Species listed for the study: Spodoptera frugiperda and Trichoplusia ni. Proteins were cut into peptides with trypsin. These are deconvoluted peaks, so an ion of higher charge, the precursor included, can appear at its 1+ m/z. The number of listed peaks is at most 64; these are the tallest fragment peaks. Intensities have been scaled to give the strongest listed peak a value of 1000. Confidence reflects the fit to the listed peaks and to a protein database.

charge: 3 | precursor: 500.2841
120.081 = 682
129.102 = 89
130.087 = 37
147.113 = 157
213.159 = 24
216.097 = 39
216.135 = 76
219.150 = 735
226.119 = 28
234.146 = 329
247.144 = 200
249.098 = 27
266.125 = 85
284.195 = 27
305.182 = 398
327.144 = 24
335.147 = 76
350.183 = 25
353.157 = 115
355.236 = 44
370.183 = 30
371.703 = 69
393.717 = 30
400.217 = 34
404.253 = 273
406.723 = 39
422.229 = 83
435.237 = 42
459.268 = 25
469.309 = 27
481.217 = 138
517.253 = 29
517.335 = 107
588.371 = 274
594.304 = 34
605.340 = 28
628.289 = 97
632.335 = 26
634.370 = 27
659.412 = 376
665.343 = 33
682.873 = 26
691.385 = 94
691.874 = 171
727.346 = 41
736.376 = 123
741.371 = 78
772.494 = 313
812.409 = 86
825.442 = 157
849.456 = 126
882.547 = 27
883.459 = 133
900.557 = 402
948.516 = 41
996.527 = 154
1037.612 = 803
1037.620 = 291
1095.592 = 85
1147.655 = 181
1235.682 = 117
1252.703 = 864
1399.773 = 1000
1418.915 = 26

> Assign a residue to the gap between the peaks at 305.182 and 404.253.
The separation is 99.071, consistent with valine (V) at residue mass 99.068.

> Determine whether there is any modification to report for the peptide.
No modification to report.

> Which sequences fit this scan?
VFSQHQLAALVASK (0.99)

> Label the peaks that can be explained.
1399.773 -> y13, 1252.703 -> y12, 1037.612 -> y10, 219.150 -> a2, 120.081 -> imm(F), 900.557 -> y9, 305.182 -> y3, 659.412 -> y7, 234.146 -> y2, 772.494 -> y8, 588.371 -> y6, 404.253 -> y4, 247.144 -> b2, 1147.655 -> y11-H2O, 691.874 -> y13-NH3²⁺, 147.113 -> y1, 481.217 -> internal SQHQ, 1235.682 -> y12-NH3, 353.157 -> internal SQH, 517.335 -> y5, 691.385 -> y13-H2O²⁺, 129.102 -> y1-H2O, 1095.592 -> b10, 266.125 -> internal QH, 216.135 -> y2-H2O, 335.147 -> internal SQH-H2O, 355.236 -> internal AALV, 216.097 -> internal SQ, 130.087 -> y1-NH3, 284.195 -> internal ALV, 882.547 -> y9-H2O, 213.159 -> internal LV

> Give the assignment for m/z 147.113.
The m/z 147.113 peak is y1, meaning the last residue (K), charge 1+.

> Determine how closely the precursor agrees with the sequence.
Compared with the calculated m/z (500.2841), the error amounts to +0.1 ppm.

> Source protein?
26S proteasome non-ATPase regulatory subunit 1 (LOC118267453, A0A2H1W0Q6, Spodoptera frugiperda), residues 54 to 67.

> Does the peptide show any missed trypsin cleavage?
Count: 0.